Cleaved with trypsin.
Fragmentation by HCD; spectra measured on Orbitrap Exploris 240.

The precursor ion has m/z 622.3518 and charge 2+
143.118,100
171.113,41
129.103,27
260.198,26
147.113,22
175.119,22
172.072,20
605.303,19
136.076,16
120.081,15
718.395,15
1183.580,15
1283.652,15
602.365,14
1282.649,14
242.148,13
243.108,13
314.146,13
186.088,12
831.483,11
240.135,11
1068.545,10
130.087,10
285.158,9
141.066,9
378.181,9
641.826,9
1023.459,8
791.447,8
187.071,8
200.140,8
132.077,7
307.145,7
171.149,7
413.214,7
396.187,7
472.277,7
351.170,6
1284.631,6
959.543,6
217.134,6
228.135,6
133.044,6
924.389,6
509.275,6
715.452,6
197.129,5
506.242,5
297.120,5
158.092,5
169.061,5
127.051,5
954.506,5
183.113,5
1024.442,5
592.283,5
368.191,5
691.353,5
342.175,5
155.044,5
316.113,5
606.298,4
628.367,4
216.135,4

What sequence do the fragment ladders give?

Neutral mass 1242.689 Da (precursor m/z 622.3518, 2+).

The y-ion series, read from the C-terminus, with a start of 19.018 (water plus a proton):
y1 147.113: +128.095 = K
y2 307.145: +160.032 = C(+57.02)
y3 378.181: +71.036 = A
y4 506.242: +128.061 = Q
y5 605.303: +99.061 = V
y6 718.395: +113.092 = L/I
y7 831.483: +113.088 = L/I
y8 959.543: +128.060 = Q
MH+ - last y ion: 284.15 = tentatively Q + R, order unknown

In the b series, reading runs from the N-terminus and begins at a proton (1.007):
b2 172.072: +171.065 = tentatively G + N, order unknown
b3 285.158: +113.086 = L/I
b4 413.214: +128.056 = Q

Putting the steps together: [171.065 Da]LQLLVQAC[Carbamidomethyl]K. This is not a full sequence. L is written for L/I.

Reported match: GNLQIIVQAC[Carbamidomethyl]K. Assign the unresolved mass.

GN weighs 171.064, for the gap of 171.065.
Calculated mass 1242.675 Da; observed 1242.689 Da.

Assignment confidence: confident, 99%
Fragment ions: y1-H2O at 129.103, y1 at 147.113, b2 at 172.072, y5 at 605.303, y6 at 718.395, y7 at 831.483, y1-NH3 at 130.087, b3 at 285.158, y3 at 378.181, y2 at 307.145, b4 at 413.214, b4-NH3 at 396.187, y8 at 959.543, imm(C(cam)) at 133.044, b5-NH3 at 509.275, y4 at 506.242, b2-NH3 at 155.044
Apparently also in the isolation window: AVANQVVDNYYRPDLK, 3+, precursor 622.33. Ions: b2 at 171.113, b3 at 242.148, y2 at 260.198, y4 at 472.277, y6 at 791.447, y7 at 954.506, y8 at 1068.545, y9 at 1183.580, y10 at 1282.649